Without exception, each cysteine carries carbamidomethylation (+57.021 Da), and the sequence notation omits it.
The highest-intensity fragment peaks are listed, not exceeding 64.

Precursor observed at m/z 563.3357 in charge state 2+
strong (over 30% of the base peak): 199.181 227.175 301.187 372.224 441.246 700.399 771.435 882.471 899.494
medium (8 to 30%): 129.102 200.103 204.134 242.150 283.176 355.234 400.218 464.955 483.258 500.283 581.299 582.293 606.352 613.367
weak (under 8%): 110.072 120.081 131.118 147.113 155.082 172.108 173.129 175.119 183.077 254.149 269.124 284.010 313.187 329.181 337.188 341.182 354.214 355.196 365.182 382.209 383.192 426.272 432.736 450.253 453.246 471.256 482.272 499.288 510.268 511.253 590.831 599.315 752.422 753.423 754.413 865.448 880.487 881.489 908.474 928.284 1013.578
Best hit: LLQASLQAPGK [0.99]
Modifications: none; Theoretical neutral mass: 1124.6554 Da; Cleavages seen: 9 of 10; From protein: Protein STPG3 (STPG3, Q8N7X2); Residues: 217-227; Protein's organism: Homo sapiens; Observed mass: 1124.657 Da; Residues whose order the peaks leave open: none
Assignments: {"y1-18": 129.10, "y1": 147.11, "internal PG": 155.08, "internal QA-28": 172.11, "a2": 199.18, "internal QA": 200.10, "y2": 204.13, "b2": 227.18, "internal LQ": 242.15, "y3-18": 283.18, "y3": 301.19, "internal LQA": 313.19, "internal SLQ": 329.18, "y4-18": 354.21, "y4-17": 355.20, "b3": 355.23, "y4": 372.22, "internal LQAS": 400.22, "b4": 426.27, "y9-18^2": 441.25, "y9^2": 450.25, "y5-17": 483.26, "y5": 500.28, "y6": 613.37, "y7": 700.40, "y8-18": 753.42, "y8-17": 754.41, "y8": 771.44, "y9-18": 881.49, "y9-17": 882.47, "y9": 899.49}

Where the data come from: Species: Homo sapiens. Note that fragmentation was by HCD.